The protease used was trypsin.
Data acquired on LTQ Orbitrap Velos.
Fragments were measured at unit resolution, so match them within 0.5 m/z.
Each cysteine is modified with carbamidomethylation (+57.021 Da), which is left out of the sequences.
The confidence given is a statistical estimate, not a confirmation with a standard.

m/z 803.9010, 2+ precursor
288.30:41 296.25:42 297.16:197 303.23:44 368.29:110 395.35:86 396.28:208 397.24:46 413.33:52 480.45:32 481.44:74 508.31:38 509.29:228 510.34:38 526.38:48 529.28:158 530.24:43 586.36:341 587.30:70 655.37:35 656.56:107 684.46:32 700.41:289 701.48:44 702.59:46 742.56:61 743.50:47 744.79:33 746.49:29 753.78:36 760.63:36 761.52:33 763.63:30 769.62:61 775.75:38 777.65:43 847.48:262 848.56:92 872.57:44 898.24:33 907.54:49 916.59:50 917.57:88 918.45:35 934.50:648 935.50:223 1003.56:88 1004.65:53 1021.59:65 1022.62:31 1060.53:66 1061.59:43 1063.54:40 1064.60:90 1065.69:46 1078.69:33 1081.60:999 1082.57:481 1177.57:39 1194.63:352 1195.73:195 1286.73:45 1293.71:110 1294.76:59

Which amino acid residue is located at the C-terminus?
Residue: arginine (R).

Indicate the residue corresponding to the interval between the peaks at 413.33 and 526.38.
The gap equals 113.05 and corresponds to leucine or isoleucine (L/I), which has a residue mass of 113.08.

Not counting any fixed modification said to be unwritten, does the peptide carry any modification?
None.

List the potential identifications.
QGQVIFSFNGPEQR
Estimated probability: 0.99

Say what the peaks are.
296.25 b3-H2O
297.16 b3-NH3
303.23 y2
395.35 b4-H2O
396.28 b4-NH3
397.24 b4-NH3 13C
413.33 b4
508.31 b5-H2O
509.29 b5-NH3
510.34 b5-NH3 13C
526.38 b5
529.28 y4
530.24 y4 13C
586.36 y5
587.30 y5 13C
655.37 b6-H2O
700.41 y6
701.48 y6 13C
742.56 b7-H2O
847.48 y7
848.56 y7 13C
907.54 b8
917.57 y8-NH3
918.45 y8-NH3 13C
934.50 y8
935.50 y8 13C
1003.56 b9-H2O
1021.59 b9
1022.62 b9 13C
1060.53 b10-H2O
1063.54 y9-H2O
1064.60 y9-NH3
1065.69 y9-NH3 13C
1078.69 b10
1081.60 y9
1082.57 y9 13C
1177.57 y10-NH3
1194.63 y10
1195.73 y10 13C
1286.73 b12-H2O
1293.71 y11
1294.76 y11 13C

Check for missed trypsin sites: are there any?
No site was missed.

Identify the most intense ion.
m/z 1081.60: y9, the last 9 residues (FSFNGPEQR), charge 1+.